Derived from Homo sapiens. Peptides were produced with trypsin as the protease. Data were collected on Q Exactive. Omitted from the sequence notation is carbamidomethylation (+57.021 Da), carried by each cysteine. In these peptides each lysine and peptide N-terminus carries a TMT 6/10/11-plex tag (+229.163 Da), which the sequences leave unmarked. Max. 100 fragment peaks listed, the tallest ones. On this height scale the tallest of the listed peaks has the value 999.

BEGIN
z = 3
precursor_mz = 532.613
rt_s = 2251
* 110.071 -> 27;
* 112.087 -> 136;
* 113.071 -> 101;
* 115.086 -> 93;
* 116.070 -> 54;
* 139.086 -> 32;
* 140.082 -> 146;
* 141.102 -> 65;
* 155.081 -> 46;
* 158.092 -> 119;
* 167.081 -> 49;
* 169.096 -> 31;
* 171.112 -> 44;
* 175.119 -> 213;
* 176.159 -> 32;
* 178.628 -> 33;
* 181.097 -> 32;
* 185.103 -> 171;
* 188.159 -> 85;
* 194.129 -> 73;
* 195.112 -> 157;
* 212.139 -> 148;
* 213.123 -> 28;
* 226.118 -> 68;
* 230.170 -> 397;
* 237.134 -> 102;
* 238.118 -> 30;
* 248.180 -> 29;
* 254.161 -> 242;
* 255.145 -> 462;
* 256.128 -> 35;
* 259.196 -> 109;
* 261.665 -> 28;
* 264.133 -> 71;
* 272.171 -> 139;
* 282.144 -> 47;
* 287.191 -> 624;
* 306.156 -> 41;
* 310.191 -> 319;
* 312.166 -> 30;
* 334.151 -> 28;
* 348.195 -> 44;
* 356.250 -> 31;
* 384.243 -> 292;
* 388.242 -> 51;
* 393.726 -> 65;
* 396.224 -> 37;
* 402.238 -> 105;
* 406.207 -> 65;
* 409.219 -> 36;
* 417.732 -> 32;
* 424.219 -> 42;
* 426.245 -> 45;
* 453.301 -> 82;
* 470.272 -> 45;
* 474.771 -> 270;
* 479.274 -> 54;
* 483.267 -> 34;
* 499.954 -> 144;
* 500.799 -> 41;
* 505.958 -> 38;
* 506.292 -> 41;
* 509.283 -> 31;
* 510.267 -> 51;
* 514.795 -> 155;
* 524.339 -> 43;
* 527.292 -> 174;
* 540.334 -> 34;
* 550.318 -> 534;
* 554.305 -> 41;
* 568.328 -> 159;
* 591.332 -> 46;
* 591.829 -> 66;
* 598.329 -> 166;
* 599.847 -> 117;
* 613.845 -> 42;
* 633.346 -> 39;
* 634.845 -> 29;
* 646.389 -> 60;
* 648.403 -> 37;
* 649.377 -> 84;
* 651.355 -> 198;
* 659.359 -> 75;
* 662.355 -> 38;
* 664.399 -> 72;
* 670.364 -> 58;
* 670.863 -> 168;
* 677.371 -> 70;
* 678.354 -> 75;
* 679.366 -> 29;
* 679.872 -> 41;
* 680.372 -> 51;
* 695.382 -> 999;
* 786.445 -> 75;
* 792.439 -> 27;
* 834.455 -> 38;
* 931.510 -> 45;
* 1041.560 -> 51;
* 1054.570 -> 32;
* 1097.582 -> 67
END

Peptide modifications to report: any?
Yes. Present: phosphorylation on S4.

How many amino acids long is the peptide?
13 amino acid residues.

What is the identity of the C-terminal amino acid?
Residue: arginine (R).

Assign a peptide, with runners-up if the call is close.
  GPPS(ph)PRPAGPTPR - 99%

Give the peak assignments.
- 175.119: y1
- 272.171: y2
- 470.272: y4
- 527.292: y5
- 598.329: y6
- 695.382: y7
- 348.195: y7(2+)
- 426.245: y8(2+)
- 474.771: y9(2+)
- 287.191: b1
- 384.243: b2
- 158.092: y1-NH3
- 254.161: y2-H2O
- 255.145: y2-NH3
- 509.283: y5-H2O
- 510.267: y5-NH3
- 677.371: y7-H2O
- 678.354: y7-NH3
- 834.455: y8-NH3
- 417.732: y8-NH3(2+)
- 931.510: y9-NH3
- 550.318: b4-H3PO4
- 402.238: b6-H3PO4(2+)
- 514.795: b9-H3PO4(2+)
- 613.845: b11-H3PO4(2+)
- 259.196: a1
- 356.250: a2
- 453.301: a3
- 499.954: precursor-H3PO4(3+)
- 141.102: internal PA-CO
- 155.081: internal GP
- 169.096: internal PA
- 195.112: internal PP
- 226.118: internal PAG
- 238.118: internal GPT-H2O
- 256.128: internal GPT
- 424.219: internal PAGPT
- 479.274: internal PRPAG
- 112.087: immonium R-NH3
- 230.170: tag ion

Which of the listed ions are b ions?
b1 and b2.